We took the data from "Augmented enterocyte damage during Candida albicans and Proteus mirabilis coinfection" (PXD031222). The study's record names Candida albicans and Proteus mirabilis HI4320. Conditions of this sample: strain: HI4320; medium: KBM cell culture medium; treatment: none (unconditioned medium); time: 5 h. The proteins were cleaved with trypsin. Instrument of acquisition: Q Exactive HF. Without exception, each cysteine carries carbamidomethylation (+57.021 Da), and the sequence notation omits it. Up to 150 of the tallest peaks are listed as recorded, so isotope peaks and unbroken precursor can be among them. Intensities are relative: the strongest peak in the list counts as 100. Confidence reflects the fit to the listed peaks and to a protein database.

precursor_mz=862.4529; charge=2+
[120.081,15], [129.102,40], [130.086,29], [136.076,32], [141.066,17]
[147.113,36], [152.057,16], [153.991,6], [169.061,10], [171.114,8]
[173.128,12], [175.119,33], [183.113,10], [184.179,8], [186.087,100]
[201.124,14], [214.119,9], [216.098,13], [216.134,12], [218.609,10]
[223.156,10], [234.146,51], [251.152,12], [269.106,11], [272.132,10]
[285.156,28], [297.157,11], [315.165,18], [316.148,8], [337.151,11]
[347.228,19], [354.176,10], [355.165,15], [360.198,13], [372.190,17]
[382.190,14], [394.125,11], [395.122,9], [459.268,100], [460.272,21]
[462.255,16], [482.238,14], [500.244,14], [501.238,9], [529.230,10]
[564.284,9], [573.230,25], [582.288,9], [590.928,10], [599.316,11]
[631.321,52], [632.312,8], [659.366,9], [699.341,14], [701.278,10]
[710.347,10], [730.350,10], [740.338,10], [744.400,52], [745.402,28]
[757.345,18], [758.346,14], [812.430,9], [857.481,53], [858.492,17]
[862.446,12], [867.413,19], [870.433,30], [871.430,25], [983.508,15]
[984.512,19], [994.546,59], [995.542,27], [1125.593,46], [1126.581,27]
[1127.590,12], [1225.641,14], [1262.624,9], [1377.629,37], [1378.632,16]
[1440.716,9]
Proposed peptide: ANVSQVMHIIGDVANR - confident, 99%
Mods: none
Explained intensity: 54%
Bond coverage: 12 of 15
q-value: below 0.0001
From protein: Ribose-phosphate pyrophosphokinase (prsA, B4EVR3)
Species: Proteus mirabilis
Order taken from the database: A1-N2, G11-D12, A14-N15
Peak labels: b2-NH3 169.061, int. IG 171.114, y1 175.119, b2 186.087, int. NV 214.119, int. SQ 216.098, int. HI-CO 223.156, int. HI 251.152, int. MH 269.106, y2-NH3 272.132, b3 285.156, int. VSQ-H2O 297.157, int. VSQ 315.165, b4-H2O 354.176, b4-NH3 355.165, y3 360.198, b4 372.190, int. MHI 382.190, y4 459.268, y4 13C 460.272, b5-H2O 482.238, b5 500.244, b6-NH3 582.288, b6 599.316, y6 631.321, b7 730.350, y7 744.400, y7 13C 745.402, y8 857.481, y8 13C 858.492, parent²⁺ 862.446, b8 867.413, y9 994.546, y9 13C 995.542, y10 1125.593
Another precursor seems to contribute: DRGEDALIIYDDLSK [z=2] - y1 147.113, y2 234.146, y3 347.228, y4 462.255, b5 573.230, b7 757.345, b8 870.433